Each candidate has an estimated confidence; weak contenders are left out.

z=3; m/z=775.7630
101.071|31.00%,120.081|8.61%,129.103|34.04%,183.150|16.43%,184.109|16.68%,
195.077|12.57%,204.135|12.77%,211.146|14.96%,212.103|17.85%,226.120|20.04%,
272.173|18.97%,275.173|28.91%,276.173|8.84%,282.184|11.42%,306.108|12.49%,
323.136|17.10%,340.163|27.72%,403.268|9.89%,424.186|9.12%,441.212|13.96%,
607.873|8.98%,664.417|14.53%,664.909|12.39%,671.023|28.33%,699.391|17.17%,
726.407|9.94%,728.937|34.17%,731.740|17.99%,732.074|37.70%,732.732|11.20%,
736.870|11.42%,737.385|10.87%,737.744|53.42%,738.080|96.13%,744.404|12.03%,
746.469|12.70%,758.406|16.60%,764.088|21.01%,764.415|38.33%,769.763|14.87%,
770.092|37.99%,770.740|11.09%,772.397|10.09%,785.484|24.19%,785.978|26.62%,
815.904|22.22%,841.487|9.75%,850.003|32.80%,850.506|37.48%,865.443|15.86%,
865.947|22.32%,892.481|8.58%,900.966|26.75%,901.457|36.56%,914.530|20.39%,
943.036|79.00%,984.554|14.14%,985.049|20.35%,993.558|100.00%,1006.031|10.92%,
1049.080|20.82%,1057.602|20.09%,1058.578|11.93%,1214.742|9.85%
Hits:
1) NPQTGEEIEIAAARVPVFKAGK	confident
PTMs: none
Formula: C103H169N29O32
Error: +7.9 ppm
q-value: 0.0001
From protein: DNA-binding protein HU-beta (SAMN02745219_01013, A0A1M6DV52)
Residues the ladder does not order: A11-F18, G21-K22
Marked peaks:
101.071|31.00% "Q immonium",120.081|8.61% "F immonium",129.103|34.04% "y1-H2O",183.150|16.43% "n/a",184.109|16.68% "a2",
195.077|12.57% "b2-NH3",204.135|12.77% "y2",211.146|14.96% "n/a",212.103|17.85% "b2",226.120|20.04% "PQ internal",
272.173|18.97% "n/a",275.173|28.91% "y3",276.173|8.84% "FK internal",282.184|11.42% "n/a",306.108|12.49% "n/a",
323.136|17.10% "b3-NH3",340.163|27.72% "b3",403.268|9.89% "y4",424.186|9.12% "b4-NH3",441.212|13.96% "b4",
607.873|8.98% "y12 2+",664.417|14.53% "y13 2+",664.909|12.39% "n/a",671.023|28.33% "n/a",699.391|17.17% "n/a",
726.407|9.94% "n/a",728.937|34.17% "y14 2+",731.740|17.99% "n/a",732.074|37.70% "n/a",732.732|11.20% "n/a",
736.870|11.42% "n/a",737.385|10.87% "n/a",737.744|53.42% "y21 3+",738.080|96.13% "y21 3+ isotope",744.404|12.03% "n/a",
746.469|12.70% "n/a",758.406|16.60% "n/a",764.088|21.01% "n/a",764.415|38.33% "n/a",769.763|14.87% "precursor-H2O 3+",
770.092|37.99% "precursor-NH3 3+",770.740|11.09% "n/a",772.397|10.09% "n/a",785.484|24.19% "y15 2+",785.978|26.62% "n/a",
815.904|22.22% "n/a",841.487|9.75% "y16-NH3 2+",850.003|32.80% "y16 2+",850.506|37.48% "y16 2+ isotope",865.443|15.86% "n/a",
865.947|22.32% "n/a",892.481|8.58% "n/a",900.966|26.75% "n/a",901.457|36.56% "n/a",914.530|20.39% "y17 2+",
943.036|79.00% "y18 2+",984.554|14.14% "y19-H2O 2+",985.049|20.35% "y19-NH3 2+",993.558|100.00% "y19 2+",1006.031|10.92% "n/a",
1049.080|20.82% "y20-NH3 2+",1057.602|20.09% "n/a",1058.578|11.93% "n/a",1214.742|9.85% "y12"

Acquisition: The sample material stems from Desulfofundulus sp. TPOSR. Sample conditions: strain: TPOSR (DSM 110707); genome: GCF_011393055.1; material: cells; treatment: lactate (20 mM) as electron donor; time: mid-exponential phase. Peptides were produced with trypsin as the protease. Instrument and fragmentation method: Orbitrap Exploris 480, HCD.